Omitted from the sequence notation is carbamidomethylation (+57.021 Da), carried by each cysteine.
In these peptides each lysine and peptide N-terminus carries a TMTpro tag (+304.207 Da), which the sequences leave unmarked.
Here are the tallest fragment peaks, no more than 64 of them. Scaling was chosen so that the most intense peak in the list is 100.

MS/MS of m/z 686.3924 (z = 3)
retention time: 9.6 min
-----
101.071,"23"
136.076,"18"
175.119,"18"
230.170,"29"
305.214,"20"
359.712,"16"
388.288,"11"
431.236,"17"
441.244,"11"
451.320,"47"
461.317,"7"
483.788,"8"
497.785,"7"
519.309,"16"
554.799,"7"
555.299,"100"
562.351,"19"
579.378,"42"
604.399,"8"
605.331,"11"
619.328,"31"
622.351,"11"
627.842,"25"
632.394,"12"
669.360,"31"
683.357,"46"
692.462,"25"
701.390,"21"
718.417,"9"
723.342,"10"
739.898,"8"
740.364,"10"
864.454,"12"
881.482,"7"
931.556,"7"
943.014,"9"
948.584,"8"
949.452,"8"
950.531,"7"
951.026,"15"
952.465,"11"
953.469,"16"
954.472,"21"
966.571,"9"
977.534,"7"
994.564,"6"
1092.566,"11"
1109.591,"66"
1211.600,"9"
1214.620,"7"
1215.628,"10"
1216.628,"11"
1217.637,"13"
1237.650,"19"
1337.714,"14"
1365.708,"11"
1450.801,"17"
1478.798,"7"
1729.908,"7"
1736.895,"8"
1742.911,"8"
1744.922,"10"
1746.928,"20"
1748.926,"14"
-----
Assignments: {"y1 +K": 451.320, "y2 +Q": 579.378, "y3 +L": 692.462, "y5 +QQ": 948.584, "b1 +R": 461.317, "b3 +QE": 718.417, "b3++": 359.712, "b4 +Y": 881.482, "b4++": 441.244, "b5 +L": 994.564, "b5++": 497.785, "b6 +D": 1109.591, "b6++": 555.299, "b7 +Q": 1237.650, "b7++": 619.328, "b8 +Q": 1365.708, "b8++": 683.357, "b9 +L": 1478.798, "b9++": 739.898, "y2-NH3": 562.351, "y5-NH3": 931.556, "b3-NH3": 701.390, "b4-NH3": 864.454, "b5-NH3": 977.534, "b6-NH3": 1092.566, "a5": 966.571, "a8": 1337.714, "a9": 1450.801, "Imm-Q": 101.071, "Imm-Y": 136.076, "tag ion": 305.214}
Suggested sequence: RQEYLDQQLQK
Assignment confidence: very strong
Modifications: only the fixed ones | Chemical formula: C78[13C]14H151N21[15N]4O27 | Bond coverage: 9 of 10 | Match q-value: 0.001 | Source protein: Kinesin family member 13B (Kif13b, A0A286YCV9) | Protein's organism: Mus musculus | Stretches of unproven order: Q2-E3

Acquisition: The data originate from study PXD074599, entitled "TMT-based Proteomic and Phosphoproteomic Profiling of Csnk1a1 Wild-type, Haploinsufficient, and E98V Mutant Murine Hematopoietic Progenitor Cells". The sample was taken from Mus musculus. Experimental condition: material: hematopoietic progenitor cells; extract: total proteome; mixed genotypes: Csnk1a1 wild type, heterozygous floxed, haploinsufficient, E98V mutant; fraction: 28. Digestion: trypsin. Mass spectrometer Orbitrap Exploris 480, fragmentation HCD.